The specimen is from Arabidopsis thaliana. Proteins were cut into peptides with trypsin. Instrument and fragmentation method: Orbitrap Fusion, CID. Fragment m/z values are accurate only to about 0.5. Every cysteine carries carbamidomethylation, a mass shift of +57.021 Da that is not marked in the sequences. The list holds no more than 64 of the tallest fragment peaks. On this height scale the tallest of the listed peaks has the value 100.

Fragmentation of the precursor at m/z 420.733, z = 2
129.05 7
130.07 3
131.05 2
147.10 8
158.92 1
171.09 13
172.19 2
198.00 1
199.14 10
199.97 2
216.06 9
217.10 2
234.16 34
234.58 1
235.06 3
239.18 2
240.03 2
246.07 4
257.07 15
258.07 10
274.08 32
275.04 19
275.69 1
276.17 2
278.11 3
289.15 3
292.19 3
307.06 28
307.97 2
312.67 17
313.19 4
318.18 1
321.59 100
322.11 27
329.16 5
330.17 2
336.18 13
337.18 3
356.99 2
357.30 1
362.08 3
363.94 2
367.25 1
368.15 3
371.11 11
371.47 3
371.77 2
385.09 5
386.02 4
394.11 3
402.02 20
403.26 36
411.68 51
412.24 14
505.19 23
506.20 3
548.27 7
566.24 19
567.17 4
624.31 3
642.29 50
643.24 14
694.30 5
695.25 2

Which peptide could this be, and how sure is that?
VVHTEQK
Est. probability: 99%

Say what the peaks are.
129.05 = y1-H2O, 147.10 = y1, 171.09 = a2, 199.14 = b2, 257.07 = y2-H2O, 312.67 = y5-H2O++, 318.18 = b3-H2O, 321.59 = y5++, 336.18 = b3, 371.11 = y6++, 411.68 = parent-H2O++, 505.19 = y4, 506.20 = y4 iso1, 548.27 = b5-H2O, 566.24 = b5, 567.17 = b5 iso1, 624.31 = y5-H2O, 642.29 = y5, 643.24 = y5 iso1, 694.30 = b6, 695.25 = b6 iso1

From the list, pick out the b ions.
b2, b3, b5 and b6.

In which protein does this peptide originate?
Flocculation protein (DUF1296) (At3g07660, Q0WUY5), residues 208 to 214; the same sequence is also encoded elsewhere (other genes: 3).

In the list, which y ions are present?
y1, y4, y5 and y6.